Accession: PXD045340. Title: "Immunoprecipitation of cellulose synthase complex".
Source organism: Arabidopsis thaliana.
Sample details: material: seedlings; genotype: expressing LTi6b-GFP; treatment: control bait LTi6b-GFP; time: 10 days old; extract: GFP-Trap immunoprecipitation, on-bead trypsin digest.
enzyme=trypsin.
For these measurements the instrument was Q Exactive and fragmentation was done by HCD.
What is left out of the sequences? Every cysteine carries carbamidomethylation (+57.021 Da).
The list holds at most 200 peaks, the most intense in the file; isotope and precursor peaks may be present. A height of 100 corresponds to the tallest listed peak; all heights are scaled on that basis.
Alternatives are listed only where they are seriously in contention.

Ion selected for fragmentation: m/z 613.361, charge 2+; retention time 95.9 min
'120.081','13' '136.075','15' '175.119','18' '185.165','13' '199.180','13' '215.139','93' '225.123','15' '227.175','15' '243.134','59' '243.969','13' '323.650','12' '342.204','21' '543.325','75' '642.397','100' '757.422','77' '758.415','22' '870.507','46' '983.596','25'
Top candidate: EIIIDVPLASR
Confidence in the match: near certain
Formula: C55H96N14O17 | Backbone bonds with an ion: 6 of 10 | Order not shown by the fragments: E1-I2, P7-S10
Interpreted peaks:
642.40: y6
215.14: a2
757.42: y7
543.33: y5
243.13: b2
870.51: y8
983.60: y9
342.20: int IID
175.12: y1
225.12: b2-H2O
227.18: int II
199.18: int II-CO